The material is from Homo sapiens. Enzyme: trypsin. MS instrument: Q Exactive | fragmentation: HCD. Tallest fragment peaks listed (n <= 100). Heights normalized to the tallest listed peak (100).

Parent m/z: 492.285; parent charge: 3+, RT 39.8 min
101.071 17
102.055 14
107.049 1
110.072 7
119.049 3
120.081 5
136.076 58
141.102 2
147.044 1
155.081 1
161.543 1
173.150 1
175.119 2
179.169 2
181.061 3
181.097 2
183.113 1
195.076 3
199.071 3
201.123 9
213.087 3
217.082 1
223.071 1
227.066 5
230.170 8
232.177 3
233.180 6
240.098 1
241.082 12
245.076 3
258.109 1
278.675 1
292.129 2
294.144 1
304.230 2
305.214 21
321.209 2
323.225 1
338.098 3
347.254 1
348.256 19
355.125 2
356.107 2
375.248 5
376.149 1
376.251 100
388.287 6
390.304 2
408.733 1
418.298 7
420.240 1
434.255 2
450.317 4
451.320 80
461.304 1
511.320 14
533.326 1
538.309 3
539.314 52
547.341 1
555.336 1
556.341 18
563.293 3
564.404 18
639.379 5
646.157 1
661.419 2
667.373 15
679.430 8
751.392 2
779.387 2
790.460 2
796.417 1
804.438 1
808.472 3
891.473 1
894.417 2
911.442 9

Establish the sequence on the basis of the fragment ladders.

Given a precursor m/z of 492.285 and a charge of 3+, the neutral mass equals 1473.833 Da.

In the y series, reading runs from the C-terminus and begins at water plus a proton (19.018):
y1 451.320: +432.302 = K(+304.21)
y2 564.404: +113.084 = L/I
y3 679.430: +115.026 = D
y4 808.472: +129.042 = E
Spacing between the final y ion and MH+: 666.37 = an unread stretch

We read the b series from the N-terminus, starting from a proton (1.007):
b1 376.251: +375.244 = A with the terminal +304.21
b2 539.314: +163.063 = Y
b3 667.373: +128.059 = Q
b4 796.417: +129.044 = E
b5 911.442: +115.025 = D
Between the last b ion and the whole peptide (MH+ - H2O): 545.39 = a gap that could be K(+304.21) + L/I

We match the spectrum to (tmtpro)-AYQEDLK(tmtpro), calculated mass 1473.832 Da. Telling L from I takes more than these masses.

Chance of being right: 0.99
Interpreted peaks: 101.071 is Imm-Q; 102.055 is Imm-E; 136.076 is Imm-Y; 217.082 is internal-ED-CO; 227.066 is internal-ED-H2O; 240.098 is internal-QE-H2O; 245.076 is internal-ED; 258.109 is internal-QE; 292.129 is internal-YQ; 305.214 is tag ion; 348.256 is a1; 376.251 is b1; 451.320 is y1; 511.320 is a2; 539.314 is b2; 564.404 is y2; 639.379 is a3; 661.419 is y3-H2O; 667.373 is b3; 679.430 is y3; 779.387 is b4-NH3; 790.460 is y4-H2O; 796.417 is b4; 808.472 is y4; 894.417 is b5-NH3; 911.442 is b5